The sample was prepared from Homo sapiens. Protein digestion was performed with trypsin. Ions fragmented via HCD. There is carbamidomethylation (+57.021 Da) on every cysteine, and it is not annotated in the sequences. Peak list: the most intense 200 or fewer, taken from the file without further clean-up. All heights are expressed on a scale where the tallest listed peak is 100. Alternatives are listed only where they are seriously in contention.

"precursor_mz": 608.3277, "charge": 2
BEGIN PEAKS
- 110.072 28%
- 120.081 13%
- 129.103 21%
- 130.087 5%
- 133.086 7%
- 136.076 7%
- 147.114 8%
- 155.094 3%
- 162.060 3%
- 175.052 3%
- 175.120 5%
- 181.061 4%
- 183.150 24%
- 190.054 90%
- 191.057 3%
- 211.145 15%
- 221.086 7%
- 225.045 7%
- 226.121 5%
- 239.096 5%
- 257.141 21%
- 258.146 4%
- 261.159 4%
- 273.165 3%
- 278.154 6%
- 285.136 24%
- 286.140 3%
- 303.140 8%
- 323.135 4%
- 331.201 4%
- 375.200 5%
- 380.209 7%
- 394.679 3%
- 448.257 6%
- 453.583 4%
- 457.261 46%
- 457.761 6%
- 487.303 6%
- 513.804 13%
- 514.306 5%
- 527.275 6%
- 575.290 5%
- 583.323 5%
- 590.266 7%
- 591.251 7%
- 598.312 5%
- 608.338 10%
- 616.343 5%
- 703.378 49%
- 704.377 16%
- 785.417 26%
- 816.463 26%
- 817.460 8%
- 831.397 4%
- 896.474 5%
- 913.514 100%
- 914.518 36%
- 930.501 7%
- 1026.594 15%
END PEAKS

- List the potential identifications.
  [Acetyl]-M[Oxidation]LPLSERPSK (confidence 0.99)

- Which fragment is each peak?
  913.514 → y8+
190.054 → b1+
703.378 → y6+
457.261 → y8++
914.518 → y8+ M+1
816.463 → y7+
183.150 → internal LP-CO
129.103 → y1-H2O+
704.377 → y6+ M+1
1026.594 → y9+
211.145 → internal LP
513.804 → y9++
817.460 → y7+ M+1
303.140 → b2+
147.114 → y1+
487.303 → y4+
457.761 → y8++ M+1
448.257 → y8-H2O++
514.306 → y9++ M+1
130.087 → y1-NH3+
583.323 → internal PLSER
616.343 → y5+
331.201 → y3+
191.057 → b1+ M+1
162.060 → a1+